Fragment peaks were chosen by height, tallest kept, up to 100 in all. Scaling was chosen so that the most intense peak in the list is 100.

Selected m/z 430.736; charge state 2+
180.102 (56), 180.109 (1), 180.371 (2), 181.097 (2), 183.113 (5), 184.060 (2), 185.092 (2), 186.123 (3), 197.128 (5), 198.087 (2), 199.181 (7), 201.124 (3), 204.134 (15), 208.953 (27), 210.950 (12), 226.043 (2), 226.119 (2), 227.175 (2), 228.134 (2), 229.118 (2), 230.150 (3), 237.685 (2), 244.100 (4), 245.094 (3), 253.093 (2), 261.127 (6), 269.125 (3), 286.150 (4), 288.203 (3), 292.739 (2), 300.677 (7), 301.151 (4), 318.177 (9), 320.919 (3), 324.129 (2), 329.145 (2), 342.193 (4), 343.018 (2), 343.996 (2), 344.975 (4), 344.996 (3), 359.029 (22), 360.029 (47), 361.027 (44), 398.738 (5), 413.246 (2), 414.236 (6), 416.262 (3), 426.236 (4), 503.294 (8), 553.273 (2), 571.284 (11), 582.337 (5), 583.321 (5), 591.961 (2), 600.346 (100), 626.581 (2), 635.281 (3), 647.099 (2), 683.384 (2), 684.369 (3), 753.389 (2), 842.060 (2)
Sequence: LM(+15.99)PSLQR
Conf.: highly likely
Modifications: oxidation on M2; Chemical formula: C36H65N11O11S; Backbone bonds with an ion: 3 of 6; Order taken from the database: L1-M2, L5-R7
Ions assigned:
  197.128 b2-CH4SO
  261.127 b2
  286.150 y2-NH3
  300.677 y5++
  398.738 prec-CH4SO++
  416.262 y3
  426.236 internal PSLQ
  503.294 y4
  582.337 y5-H2O
  583.321 y5-NH3
  600.346 y5
  683.384 y6-CH4SO

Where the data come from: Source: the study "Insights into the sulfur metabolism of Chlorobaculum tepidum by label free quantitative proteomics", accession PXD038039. The analysed material came from Chlorobaculum tepidum TLS. The sample: material: whole cell lysate; time: 40 hours post incubation. Digested with trypsin. These are HCD spectra.